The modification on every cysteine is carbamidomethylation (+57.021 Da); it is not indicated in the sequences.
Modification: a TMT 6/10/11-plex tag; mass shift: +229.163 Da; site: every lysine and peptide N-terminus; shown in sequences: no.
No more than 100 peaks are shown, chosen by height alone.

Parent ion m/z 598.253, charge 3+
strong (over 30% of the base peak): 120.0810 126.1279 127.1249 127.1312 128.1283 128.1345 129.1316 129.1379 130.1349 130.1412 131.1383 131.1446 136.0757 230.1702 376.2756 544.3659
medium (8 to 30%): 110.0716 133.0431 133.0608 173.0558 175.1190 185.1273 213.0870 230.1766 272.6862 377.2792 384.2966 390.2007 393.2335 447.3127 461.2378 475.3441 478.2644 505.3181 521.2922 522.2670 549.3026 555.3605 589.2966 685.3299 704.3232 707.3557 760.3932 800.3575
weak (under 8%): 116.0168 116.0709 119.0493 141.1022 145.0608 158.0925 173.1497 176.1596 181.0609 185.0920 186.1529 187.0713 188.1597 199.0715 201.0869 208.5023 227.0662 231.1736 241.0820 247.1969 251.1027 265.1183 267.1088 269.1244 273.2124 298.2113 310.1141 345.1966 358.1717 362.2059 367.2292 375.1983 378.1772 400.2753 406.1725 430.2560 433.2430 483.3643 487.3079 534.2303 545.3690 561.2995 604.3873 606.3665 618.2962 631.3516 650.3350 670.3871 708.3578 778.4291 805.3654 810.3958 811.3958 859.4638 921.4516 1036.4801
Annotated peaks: y1 175.1190; y3 375.1983; y4 522.2670; y5 685.3299; y6 800.3575; b1 390.2007; b2 461.2378; b3 589.2966; b4 704.3232; y1-NH3 158.0925; y3-NH3 358.1717; a1 362.2059; a2 433.2430; a3 561.2995; F immonium 120.0810; C(cam) immonium 133.0431; Y immonium 136.0757; intact tag 230.1702; tag reporter 126.1279; tag reporter 127.1249; tag reporter 127.1312; tag reporter 128.1283; tag reporter 128.1345; tag reporter 129.1316; tag reporter 129.1379; tag reporter 130.1349; tag reporter 130.1412; tag reporter 131.1383; tag reporter 131.1446; intact tag iso1 231.1736
Best match: CAQDCEDYFAER (99%)
Modifications: only the fixed ones | Molecular formula: C71[13C]4H110N19[15N]O27S2 | Matched intensity: 59% | Bonds covered: 9 of 11 | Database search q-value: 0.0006 | Taxon: Homo sapiens

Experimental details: Organism(s): Homo sapiens. Sample details: run type: fraction series; material: cells; fraction: 1. For digestion, trypsin was used. For these measurements the instrument was Q Exactive HF and fragmentation was done by HCD.